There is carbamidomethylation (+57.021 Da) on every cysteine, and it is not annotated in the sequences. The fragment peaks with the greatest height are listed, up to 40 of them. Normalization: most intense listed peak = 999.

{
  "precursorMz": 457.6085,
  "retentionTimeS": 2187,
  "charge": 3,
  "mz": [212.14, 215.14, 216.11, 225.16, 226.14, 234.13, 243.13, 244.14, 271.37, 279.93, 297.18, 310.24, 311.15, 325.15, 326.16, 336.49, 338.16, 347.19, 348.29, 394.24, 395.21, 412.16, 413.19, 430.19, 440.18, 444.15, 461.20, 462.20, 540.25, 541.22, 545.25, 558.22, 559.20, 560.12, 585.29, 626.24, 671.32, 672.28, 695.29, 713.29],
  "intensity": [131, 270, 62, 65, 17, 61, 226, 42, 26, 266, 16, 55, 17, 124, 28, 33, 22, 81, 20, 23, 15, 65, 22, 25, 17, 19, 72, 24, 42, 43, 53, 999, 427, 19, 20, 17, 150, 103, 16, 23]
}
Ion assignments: y5 (545.25); b7 (713.29); b3-17 (310.24)
Top hit: RAVIGESIGTIVR
ID confidence: very likely, 90%
PTMs: none; Chemical formula: C59H107N19O18; Calculated monoisotopic mass: 1369.8041 Da; Matched intensity: 3%; Backbone bonds with an ion: 2 of 12; Observed mass: 1369.804 Da; Residues whose order the peaks leave open: R1-S7, G9-R13

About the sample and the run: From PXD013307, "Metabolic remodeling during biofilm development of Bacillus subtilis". Species of origin: Bacillus subtilis subsp. subtilis NCIB 3610 = ATCC 6051 = DSM 10. Conditions of this sample: strain: NCIB 3610; material: pellicle biofilm cells; time: 32 h. Digest: trypsin. How were the ions fragmented? By HCD. Low-resolution MS/MS; allow 0.5 m/z on fragment masses.